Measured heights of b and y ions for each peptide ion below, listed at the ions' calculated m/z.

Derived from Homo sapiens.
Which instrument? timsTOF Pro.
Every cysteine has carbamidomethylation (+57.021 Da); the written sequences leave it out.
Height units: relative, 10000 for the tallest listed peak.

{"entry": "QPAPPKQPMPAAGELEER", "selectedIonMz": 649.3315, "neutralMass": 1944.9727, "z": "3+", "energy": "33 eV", "mz_array": [486.243, 546.288, 675.331, 732.352, 776.893, 803.389, 825.419, 874.427, 971.479, 1102.520], "intensity_array": [7812, 5391, 3750, 5938, 7266, 1562, 7188, 7422, 10000, 4062], "label": ["y9^2", "y4", "y5", "y6", "y14^2", "y7", "y15^2", "y8", "y9", "y10"]}

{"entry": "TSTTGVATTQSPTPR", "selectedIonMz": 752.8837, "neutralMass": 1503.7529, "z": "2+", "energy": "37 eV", "mz_array": [373.219, 448.204, 470.272, 547.272, 557.304, 618.309, 685.363, 719.357, 786.410, 887.458, 948.463, 958.495, 1035.495, 1114.585], "intensity_array": [5625, 5000, 4861, 1736, 8125, 9790, 1459, 764, 1597, 10000, 2153, 5625, 5278, 625], "label": ["y3", "b5", "y4", "b6", "y5", "b7", "y6", "b8", "y7", "y8", "b10", "y9", "b11", "y11"]}

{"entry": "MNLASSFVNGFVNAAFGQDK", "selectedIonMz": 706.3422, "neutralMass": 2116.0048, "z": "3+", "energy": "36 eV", "mz_array": [246.091, 359.175, 447.220, 475.241, 594.288, 604.276, 665.325, 736.362, 751.344, 850.405, 850.413, 949.474, 1021.477, 1096.542, 1153.564, 1168.546, 1267.614], "intensity_array": [3442, 4863, 5137, 4536, 8633, 4207, 5737, 4480, 3059, 7651, 10000, 4700, 1913, 2131, 7539, 1147, 4373], "label": ["b2", "b3", "y4", "y9^2", "y5", "b6", "y6", "y7", "b7", "y8", "b8", "y9", "b10", "y10", "y11", "b11", "b12"]}

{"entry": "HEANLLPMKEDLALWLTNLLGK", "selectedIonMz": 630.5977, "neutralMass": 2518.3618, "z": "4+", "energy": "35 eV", "mz_array": [430.302, 452.189, 544.345, 565.273, 639.811, 645.393, 678.357, 696.353, 758.477, 775.410, 881.453, 906.450, 937.995, 944.556, 1034.597, 1191.659], "intensity_array": [3923, 7280, 4304, 10000, 3860, 3672, 6138, 7090, 5063, 823, 570, 1836, 5635, 3860, 1202, 2152], "label": ["y4", "b4", "y5", "b5", "b11^2", "y6", "b6", "b12^2", "y7", "b7", "b15^2", "b8", "b16^2", "y8", "y18^2", "y21^2"]}

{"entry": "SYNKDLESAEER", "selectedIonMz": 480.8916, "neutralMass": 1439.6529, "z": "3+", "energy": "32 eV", "mz_array": [433.204, 504.241, 538.765, 591.273, 608.267, 720.316, 833.400, 948.427], "intensity_array": [6392, 4590, 6475, 2295, 10000, 4263, 3279, 3525], "label": ["y3", "y4", "y9^2", "y5", "b5", "y6", "y7", "y8"]}

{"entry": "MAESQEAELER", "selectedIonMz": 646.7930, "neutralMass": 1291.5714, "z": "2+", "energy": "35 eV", "mz_array": [332.127, 546.288, 617.325, 746.368, 874.427, 876.340, 961.458, 1090.501, 1161.538], "intensity_array": [10000, 6323, 4338, 6323, 3896, 2720, 3235, 3381, 2500], "label": ["b3", "y4", "y5", "y6", "y7", "b8", "y8", "y9", "y10"]}

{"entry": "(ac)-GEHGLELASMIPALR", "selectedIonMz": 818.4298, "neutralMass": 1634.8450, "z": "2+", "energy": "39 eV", "mz_array": [288.203, 366.141, 423.162, 456.293, 569.377, 665.289, 700.417, 778.373, 787.449, 849.410, 858.487, 971.571, 1100.613, 1180.567, 1213.697, 1270.719], "intensity_array": [7979, 5732, 9663, 10000, 5957, 7979, 3708, 5171, 6519, 8989, 8203, 4382, 8203, 7080, 5732, 1236], "label": ["y2", "b3", "b4", "y4", "y5", "b6", "y6", "b7", "y7", "b8", "y8", "y9", "y10", "b11", "y11", "y12"]}

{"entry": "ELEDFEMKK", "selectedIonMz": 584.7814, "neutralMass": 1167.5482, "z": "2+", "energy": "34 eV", "mz_array": [243.134, 275.208, 406.248, 535.291, 682.359, 763.314, 797.386, 926.429, 1022.450, 1039.513], "intensity_array": [3147, 4607, 4438, 7642, 3821, 3372, 10000, 7529, 3428, 2866], "label": ["b2", "y2", "y3", "y4", "y5", "b6", "y6", "y7", "b8", "y8"]}